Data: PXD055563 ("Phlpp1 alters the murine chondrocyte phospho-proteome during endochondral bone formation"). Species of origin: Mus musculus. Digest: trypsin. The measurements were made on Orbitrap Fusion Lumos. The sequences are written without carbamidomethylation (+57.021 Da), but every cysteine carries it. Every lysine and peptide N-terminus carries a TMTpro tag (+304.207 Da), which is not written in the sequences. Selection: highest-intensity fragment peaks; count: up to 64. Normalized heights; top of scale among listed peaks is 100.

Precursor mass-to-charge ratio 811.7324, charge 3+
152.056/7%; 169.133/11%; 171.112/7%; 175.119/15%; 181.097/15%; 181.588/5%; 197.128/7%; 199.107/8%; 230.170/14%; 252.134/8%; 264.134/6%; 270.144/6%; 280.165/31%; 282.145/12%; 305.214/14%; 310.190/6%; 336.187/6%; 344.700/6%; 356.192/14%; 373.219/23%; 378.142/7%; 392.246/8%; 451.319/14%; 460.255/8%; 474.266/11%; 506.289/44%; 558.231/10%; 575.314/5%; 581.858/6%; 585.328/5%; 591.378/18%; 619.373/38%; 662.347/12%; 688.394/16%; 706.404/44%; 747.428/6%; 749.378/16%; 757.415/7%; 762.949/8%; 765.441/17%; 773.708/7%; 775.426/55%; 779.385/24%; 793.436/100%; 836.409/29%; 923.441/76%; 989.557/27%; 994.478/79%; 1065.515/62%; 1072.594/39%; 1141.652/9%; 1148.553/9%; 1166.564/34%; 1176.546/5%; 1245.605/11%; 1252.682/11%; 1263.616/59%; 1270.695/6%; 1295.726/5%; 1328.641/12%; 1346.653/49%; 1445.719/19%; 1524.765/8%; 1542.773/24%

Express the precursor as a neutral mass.
With 1.00728 as the proton mass, (m/z − 1.00728) × 3 = 2432.175 Da.

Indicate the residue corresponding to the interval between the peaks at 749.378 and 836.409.
The spacing comes out at 87.031. That corresponds to serine (S), residue mass 87.032.

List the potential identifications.
  SNISSPVT[+79.9663]PTAASSSSTTPTR	confident, 99%

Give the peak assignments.
175.119: y1; 373.219: y3; 474.266: y4; 575.314: y5; 662.347: y6; 749.378: y7; 836.409: y8; 923.441: y9; 994.478: y10; 1065.515: y11; 1166.564: y12; 1263.616: y13; 392.246: b1; 506.289: b2; 619.373: b3; 706.404: b4; 793.436: b5; 989.557: b7; 356.192: y3-NH3; 1148.553: y12-H2O; 1245.605: y13-H2O; 1346.653: y14-H3PO4; 1445.719: y15-H3PO4; 1542.773: y16-H3PO4; 688.394: b4-H2O; 775.426: b5-H2O; 1072.594: b8-H3PO4; 1270.695: b10-H3PO4; 591.378: a3; 765.441: a5; 169.133: internal PV-CO; 171.112: internal PT-CO; 181.097: internal PT-H2O; 197.128: internal PV; 199.107: internal PT; 252.134: internal PTA-H2O; 270.144: internal PTA; 378.142: internal PVT[+79.9663]; 305.214: cleaved tag

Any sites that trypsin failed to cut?
It has none.

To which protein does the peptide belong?
TP53-binding protein 1 (Tp53bp1, P70399), residues 1628 to 1648 (not unique: other genes encoding it, 1).

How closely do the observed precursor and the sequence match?
By calculation the m/z is 811.7325, which means an error of -0.1 ppm.